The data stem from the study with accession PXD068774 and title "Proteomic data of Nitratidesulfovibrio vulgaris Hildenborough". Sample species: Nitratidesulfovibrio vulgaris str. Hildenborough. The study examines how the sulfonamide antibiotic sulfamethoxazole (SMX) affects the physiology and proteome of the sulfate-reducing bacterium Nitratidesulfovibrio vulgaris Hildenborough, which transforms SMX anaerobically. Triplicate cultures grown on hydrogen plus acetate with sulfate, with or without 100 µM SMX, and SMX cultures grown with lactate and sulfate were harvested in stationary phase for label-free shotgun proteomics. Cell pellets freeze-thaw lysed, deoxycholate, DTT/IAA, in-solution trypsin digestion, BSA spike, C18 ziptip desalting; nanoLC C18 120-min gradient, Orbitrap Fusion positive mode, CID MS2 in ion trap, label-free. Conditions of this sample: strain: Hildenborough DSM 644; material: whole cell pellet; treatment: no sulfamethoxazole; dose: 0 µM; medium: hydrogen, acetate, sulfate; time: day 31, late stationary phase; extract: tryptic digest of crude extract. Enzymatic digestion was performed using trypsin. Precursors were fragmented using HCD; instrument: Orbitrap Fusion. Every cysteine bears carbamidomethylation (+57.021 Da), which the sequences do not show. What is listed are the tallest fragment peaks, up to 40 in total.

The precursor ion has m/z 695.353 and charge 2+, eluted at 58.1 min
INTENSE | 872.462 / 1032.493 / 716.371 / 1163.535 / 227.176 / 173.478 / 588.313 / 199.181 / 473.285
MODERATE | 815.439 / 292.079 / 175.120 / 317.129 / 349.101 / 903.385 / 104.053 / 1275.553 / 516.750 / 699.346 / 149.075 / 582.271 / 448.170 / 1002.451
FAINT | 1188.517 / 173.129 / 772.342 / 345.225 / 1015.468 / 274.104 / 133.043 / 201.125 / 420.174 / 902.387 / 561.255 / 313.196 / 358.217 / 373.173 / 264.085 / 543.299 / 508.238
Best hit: LLMCGVQN[Deamidated]GAAVR (secure, 99%)
Cleavages seen: 9 of 12; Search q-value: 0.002; Protein: Uncharacterized protein (DVU_0266, Q72FE8); Organism: Nitratidesulfovibrio vulgaris; Precursor neutral mass: 1388.691 Da; Order taken from the database: G9-A10, A11-V12
What each peak is:
mz,ion
175.120,y1
345.225,y3
473.285,y5
588.313,y6
716.371,y7
815.439,y8
872.462,y9
1032.493,y10
516.750,y10^2
1163.535,y11
582.271,y11^2
227.176,b2
358.217,b3
699.346,y7-NH3
1015.468,y10-NH3
508.238,y10-NH3^2
199.181,a2
264.085,internal MC-CO
292.079,internal MC
317.129,internal CGV
349.101,internal MCG
448.170,internal MCGV
104.053,M immonium
133.043,C(cam) immonium